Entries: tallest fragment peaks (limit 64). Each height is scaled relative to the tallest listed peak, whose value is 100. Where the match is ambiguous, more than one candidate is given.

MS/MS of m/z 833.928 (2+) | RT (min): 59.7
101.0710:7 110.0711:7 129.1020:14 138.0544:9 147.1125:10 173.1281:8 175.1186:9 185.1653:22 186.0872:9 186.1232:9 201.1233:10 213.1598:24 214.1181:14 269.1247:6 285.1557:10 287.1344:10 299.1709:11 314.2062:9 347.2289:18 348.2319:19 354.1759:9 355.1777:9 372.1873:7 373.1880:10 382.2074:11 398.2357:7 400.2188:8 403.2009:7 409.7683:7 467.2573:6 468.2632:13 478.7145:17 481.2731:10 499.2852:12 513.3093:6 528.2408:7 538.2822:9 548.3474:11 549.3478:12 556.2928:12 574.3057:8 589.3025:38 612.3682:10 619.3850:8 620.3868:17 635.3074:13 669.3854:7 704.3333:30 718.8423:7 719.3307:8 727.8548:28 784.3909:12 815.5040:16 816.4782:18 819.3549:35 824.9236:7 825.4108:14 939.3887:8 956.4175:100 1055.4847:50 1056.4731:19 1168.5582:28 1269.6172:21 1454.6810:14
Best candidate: VLGQTLVHDDSVNNR (prob. 0.99)
PTMs: none; Chemical formula: C69H115N23O25; Matched intensity: 66%; Precursor neutral mass: 1665.841 Da; Order taken from the database: G3-Q4, S11-V12
Annotation: {"Q immonium": 101.0710, "H immonium": 110.0711, "y(1)": 175.1186, "a(2)": 185.1653, "int(GQ)": 186.0872, "int(VN-CO)": 186.1232, "b(2)": 213.1598, "int(VN)": 214.1181, "int(GQT-H2O)": 269.1247, "int(GQT)": 287.1344, "int(LGQ)": 299.1709, "int(TLV)": 314.2062, "b(4)": 398.2357, "int(LGQT)": 400.2188, "y(3)": 403.2009, "y(8)^2": 478.7145, "b(5)-H2O": 481.2731, "b(5)": 499.2852, "y(9)^2": 528.2408, "y(5)": 589.3025, "b(6)": 612.3682, "y(11)^2": 635.3074, "y(6)": 704.3333, "y(13)-H2O^2": 718.8423, "y(13)-NH3^2": 719.3307, "y(13)^2": 727.8548, "y(14)^2": 784.3909, "y(7)": 819.3549, "parent-H2O^2": 824.9236, "parent-NH3^2": 825.4108, "y(8)-NH3": 939.3887, "y(8)": 956.4175, "y(9)": 1055.4847, "y(10)": 1168.5582, "y(11)": 1269.6172, "y(13)": 1454.6810}

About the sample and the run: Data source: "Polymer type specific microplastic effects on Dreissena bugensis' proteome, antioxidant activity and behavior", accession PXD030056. The sample was taken from Dreissena rostriformis bugensis. Experimental condition: material: digestive gland. The protease used was trypsin. Measured on Q Exactive HF-X.